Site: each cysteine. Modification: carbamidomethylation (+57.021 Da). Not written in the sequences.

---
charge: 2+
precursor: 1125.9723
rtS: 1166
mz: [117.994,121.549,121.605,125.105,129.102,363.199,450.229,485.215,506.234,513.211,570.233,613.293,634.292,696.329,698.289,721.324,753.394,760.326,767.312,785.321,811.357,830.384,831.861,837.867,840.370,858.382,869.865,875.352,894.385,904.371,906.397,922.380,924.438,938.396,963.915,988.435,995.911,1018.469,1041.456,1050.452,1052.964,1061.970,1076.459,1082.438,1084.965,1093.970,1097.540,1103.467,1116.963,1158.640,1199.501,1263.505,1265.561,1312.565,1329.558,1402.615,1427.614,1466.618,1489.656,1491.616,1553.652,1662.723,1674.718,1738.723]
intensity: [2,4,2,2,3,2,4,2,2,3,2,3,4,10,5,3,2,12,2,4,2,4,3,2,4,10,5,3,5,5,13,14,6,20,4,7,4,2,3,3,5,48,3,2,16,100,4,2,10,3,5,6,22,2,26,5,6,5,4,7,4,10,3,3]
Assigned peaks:
363.199	y3
450.229	y4
485.215	a4
506.234	b5-CH4SO
513.211	b4
570.233	b5
613.293	y5
634.292	b6-CH4SO
696.329	y6-CH4SO
698.289	b6
721.324	b7-CH4SO
760.326	y6
767.312	b7-H2O
785.321	b7
811.357	y7-CH4SO
837.867	y15-CH4SO 2+
858.382	b8-CH4SO
869.865	y15 2+
875.352	y7
894.385	a8
904.371	b8-H2O
906.397	y16-CH4SO 2+
922.380	b8
924.438	y8-CH4SO
938.396	y16 2+
963.915	y17-CH4SO 2+
988.435	y8
995.911	y17 2+
1093.970	precursor-CH4SO 2+
1103.467	y9
1116.963	precursor-H2O 2+
1199.501	b11-CH4SO
1263.505	b11
1265.561	y11-CH4SO
1329.558	y11
1402.615	y12-CH4SO
1427.614	b13-CH4SO
1466.618	y12
1489.656	y13-CH4SO
1491.616	b13
1553.652	y13
1738.723	y15
Call: LM[+15.9949]DHGQSHPEDIDM[+15.9949]YSTRS
Confidence: 0.99
Also possible: n/a
Calculated mass: 2249.9317 Da
Error: -0.8 ppm
Matched intensity: 74%
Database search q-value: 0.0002
Protein match: MICOS complex subunit MIC27 (APOOL, Q6UXV4)
Position in protein: 250-268
Observed mass: 2249.930 Da
Residues the ladder does not order: L1-M2, P9-E10, T17-S19

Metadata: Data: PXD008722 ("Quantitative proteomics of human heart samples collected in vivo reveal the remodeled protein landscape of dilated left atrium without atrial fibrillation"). Sample source (organism): Homo sapiens. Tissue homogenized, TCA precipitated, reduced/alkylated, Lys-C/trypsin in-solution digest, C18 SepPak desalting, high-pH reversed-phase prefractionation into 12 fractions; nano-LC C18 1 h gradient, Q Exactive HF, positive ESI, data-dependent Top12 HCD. Sample details: material: right atrium biopsy; clinical group: mitral valve regurgitation; fraction: 12. The digesting enzyme was trypsin. MS/MS fragmentation: HCD.